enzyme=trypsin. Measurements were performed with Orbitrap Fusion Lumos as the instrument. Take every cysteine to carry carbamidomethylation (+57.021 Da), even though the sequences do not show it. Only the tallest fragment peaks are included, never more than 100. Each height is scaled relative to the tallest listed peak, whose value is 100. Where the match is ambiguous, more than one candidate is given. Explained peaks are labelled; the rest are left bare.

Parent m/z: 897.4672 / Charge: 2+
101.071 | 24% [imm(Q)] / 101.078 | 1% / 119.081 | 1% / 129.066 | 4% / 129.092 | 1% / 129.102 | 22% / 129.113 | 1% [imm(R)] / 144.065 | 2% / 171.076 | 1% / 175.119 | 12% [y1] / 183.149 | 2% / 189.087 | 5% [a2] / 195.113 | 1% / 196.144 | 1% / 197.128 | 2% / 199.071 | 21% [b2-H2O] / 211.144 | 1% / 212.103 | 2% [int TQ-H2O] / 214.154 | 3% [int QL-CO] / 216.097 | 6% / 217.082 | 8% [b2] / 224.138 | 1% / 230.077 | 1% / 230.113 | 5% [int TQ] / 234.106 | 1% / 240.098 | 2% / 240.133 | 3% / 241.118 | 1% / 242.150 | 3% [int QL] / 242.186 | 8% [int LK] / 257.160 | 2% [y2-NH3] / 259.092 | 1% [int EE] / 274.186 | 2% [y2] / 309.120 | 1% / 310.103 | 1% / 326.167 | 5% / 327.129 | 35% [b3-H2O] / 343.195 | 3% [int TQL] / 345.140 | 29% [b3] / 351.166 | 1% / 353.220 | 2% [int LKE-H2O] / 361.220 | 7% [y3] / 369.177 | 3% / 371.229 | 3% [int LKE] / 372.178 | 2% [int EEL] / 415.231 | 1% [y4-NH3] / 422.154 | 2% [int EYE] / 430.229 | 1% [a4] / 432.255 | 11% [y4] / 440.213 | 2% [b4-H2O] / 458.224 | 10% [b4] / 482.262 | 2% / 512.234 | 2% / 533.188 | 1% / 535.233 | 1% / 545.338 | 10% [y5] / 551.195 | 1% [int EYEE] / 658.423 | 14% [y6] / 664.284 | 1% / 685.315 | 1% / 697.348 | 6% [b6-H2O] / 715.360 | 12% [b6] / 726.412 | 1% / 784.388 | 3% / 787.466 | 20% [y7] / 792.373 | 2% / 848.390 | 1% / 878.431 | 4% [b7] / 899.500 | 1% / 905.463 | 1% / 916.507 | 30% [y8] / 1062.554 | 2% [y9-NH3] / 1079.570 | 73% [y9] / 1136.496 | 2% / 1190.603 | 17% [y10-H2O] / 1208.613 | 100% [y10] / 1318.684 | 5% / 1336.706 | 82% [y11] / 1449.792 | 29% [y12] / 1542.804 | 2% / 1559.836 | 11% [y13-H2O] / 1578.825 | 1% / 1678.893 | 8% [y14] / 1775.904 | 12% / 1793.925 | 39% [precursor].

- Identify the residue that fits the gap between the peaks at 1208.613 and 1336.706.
  The residue matching the gap of 128.093 is lysine (K), residue mass 128.095.

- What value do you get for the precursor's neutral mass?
  Evaluating 2 × (m/z − 1.00728) gives 1792.920 Da.

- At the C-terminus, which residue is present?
  Arginine (R).

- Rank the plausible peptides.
  DTQLKEYEELLASVR [99%]

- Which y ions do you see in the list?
  y1, y2, y3, y4, y5, y6, y7, y8, y9, y10, y11, y12 and y14.

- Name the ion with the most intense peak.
  Ion: y10. m/z: 1208.613. Corresponds to the last 10 residues (EYEELLASVR), charge 1+.

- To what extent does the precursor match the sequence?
  The calculated value is m/z 897.4676, and the resulting error is -0.5 ppm.